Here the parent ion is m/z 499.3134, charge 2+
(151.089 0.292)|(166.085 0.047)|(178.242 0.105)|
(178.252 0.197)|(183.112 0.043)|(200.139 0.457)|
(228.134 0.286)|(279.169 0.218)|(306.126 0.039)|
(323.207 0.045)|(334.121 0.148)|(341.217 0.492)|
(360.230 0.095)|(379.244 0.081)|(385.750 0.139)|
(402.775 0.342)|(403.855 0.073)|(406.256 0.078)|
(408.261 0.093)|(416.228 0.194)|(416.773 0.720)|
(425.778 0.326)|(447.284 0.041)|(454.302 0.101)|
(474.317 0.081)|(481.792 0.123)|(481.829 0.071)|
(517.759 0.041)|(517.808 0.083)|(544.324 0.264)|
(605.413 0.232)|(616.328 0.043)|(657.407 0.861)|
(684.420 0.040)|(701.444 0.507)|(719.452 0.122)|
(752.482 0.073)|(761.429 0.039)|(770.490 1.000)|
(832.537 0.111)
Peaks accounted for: 166.085 -> y1, 200.139 -> a2, 228.134 -> b2, 279.169 -> y2, 323.207 -> b3-H2O, 341.217 -> b3, 360.230 -> b6++, 379.244 -> int. LKH, 385.750 -> y6++, 408.261 -> b7-NH3++, 416.228 -> y3, 416.773 -> b7++, 454.302 -> b4, 544.324 -> y4, 657.407 -> y5, 701.444 -> b6-H2O, 719.452 -> b6, 770.490 -> y6, 832.537 -> b7
Candidate: NLLLKHLF
Assignment confidence: 0.99
Modifications: none
Chemical formula: C49H80N12O10
Calculated monoisotopic mass: 996.6120 Da
Bond coverage: 6 of 7
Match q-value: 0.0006
Organism: Homo sapiens
Observed mass: 996.612 Da
Residues the ladder does not order: N1-L2

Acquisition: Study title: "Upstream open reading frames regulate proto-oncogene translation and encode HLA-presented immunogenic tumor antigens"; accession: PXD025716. Species: Homo sapiens. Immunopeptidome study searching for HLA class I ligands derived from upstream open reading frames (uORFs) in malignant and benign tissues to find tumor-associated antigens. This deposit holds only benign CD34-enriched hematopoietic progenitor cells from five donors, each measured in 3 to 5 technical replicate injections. Experimental condition: material: CD34-enriched hematopoietic progenitor cells from mobilized blood; clinical group: benign (no hematological malignancy); extract: HLA class I peptides (W6/32 immunoaffinity); method: nano-LC-MS/MS, Orbitrap Fusion Lumos, CID, positive. The peptides were not produced by a protease digestion step. Fragmented by CID.